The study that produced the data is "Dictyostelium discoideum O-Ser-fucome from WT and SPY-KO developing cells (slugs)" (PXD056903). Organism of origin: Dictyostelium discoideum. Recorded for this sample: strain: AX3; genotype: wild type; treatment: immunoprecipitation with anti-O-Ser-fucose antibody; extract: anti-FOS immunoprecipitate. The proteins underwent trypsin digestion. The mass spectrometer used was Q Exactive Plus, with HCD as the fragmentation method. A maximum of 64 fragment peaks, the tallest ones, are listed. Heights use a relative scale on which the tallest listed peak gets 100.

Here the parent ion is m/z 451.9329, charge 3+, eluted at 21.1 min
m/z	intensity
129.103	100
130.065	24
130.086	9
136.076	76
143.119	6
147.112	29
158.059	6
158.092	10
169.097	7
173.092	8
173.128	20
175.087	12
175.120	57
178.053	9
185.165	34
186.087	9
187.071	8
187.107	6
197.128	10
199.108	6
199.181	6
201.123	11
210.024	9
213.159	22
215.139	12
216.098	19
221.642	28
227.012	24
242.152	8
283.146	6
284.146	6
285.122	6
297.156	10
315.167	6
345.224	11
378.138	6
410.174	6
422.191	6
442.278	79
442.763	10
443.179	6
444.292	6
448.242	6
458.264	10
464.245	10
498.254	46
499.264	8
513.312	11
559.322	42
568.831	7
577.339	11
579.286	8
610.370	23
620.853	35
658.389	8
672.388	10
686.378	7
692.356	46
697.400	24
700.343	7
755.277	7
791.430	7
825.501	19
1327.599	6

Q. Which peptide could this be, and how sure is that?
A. ISQSLKSPAPAVR [almost certain, 99%]

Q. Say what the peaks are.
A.
- y1, 175.120
- y3, 345.224
- y4, 442.278
- y4^2, 221.642
- y5, 513.312
- y6, 610.370
- y7, 697.400
- y8, 825.501
- y11^2, 577.339
- y12^2, 620.853
- b2, 201.123
- y1-NH3, 158.092
- y11-NH3^2, 568.831
- b9-NH3^2, 448.242
- a2, 173.128

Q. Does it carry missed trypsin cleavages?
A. The missed-cleavage count is 1, with no cut after K6.

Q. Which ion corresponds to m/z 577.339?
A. The signal at m/z 577.339 is annotated y11^2: the last 11 residues (QSLKSPAPAVR), charge 2+.